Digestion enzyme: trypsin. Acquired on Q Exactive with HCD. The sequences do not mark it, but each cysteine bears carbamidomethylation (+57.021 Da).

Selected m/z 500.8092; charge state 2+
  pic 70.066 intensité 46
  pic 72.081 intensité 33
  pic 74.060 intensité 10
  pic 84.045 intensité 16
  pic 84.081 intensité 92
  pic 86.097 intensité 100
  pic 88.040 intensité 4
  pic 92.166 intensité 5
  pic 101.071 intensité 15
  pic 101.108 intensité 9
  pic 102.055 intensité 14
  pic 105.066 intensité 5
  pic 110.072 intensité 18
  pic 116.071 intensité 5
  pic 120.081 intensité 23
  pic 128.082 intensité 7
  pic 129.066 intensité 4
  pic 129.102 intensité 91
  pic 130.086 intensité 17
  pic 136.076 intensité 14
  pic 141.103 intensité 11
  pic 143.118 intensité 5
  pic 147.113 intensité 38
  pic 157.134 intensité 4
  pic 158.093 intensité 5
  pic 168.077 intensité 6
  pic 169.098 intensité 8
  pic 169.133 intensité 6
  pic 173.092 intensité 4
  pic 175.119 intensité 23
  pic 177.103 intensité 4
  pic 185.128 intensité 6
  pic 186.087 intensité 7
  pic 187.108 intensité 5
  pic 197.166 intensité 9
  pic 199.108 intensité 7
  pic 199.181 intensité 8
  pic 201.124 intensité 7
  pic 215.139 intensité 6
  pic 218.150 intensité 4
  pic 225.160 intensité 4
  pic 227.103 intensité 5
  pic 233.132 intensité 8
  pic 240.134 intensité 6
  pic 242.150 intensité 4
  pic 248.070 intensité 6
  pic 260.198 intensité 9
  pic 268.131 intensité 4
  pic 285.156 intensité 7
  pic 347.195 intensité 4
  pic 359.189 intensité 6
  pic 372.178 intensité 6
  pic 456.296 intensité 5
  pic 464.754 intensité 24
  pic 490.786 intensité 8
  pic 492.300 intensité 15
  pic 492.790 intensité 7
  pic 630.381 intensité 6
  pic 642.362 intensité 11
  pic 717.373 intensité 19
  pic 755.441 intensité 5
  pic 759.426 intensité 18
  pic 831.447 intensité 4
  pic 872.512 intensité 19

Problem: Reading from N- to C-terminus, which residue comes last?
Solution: Lysine (K).

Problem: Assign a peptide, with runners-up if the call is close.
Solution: {"KLEELQLK": "99%"}

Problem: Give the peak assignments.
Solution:
immonium L/I	86.10
immonium K-NH3	84.08
y1-H2O	129.10
y1	147.11
y7	872.51
y6	759.43
y1-NH3	130.09
immonium E-H2O	84.05
immonium Q	101.07
precursor-NH3++	492.30
immonium E	102.06
y2	260.20
a1	101.11
internal LEE	372.18
y5	630.38
b2-NH3	225.16

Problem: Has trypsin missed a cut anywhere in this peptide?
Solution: 1 missed: after K1.

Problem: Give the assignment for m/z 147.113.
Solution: The signal at m/z 147.113 is annotated y1: the last residue (K), charge 1+.